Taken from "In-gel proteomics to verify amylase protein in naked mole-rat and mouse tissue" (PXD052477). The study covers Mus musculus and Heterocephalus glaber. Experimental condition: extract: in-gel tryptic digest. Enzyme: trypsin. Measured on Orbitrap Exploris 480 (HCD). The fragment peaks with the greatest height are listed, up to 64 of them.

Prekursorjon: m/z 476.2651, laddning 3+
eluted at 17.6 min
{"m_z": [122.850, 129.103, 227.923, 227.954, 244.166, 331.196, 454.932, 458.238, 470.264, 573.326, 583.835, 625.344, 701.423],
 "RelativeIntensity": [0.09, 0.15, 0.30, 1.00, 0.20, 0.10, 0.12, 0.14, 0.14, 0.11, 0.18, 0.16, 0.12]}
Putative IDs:
1. IM[Oxidation]HQTVKELSPK	0.90
Precursor mass error: +5.9 ppm
Explained intensity: 40%
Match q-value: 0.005
Residues whose order the peaks leave open: I1-M2, H3-V6, E8-L9, P11-K12
Ions assigned: 244.166 (y2) | 583.835 (y10^2+) | 129.103 (y1-18) | 470.264 (p-18^3+) | 454.932 (p-64^3+) | 701.423 (y6) | 573.326 (y5) | 331.196 (y3)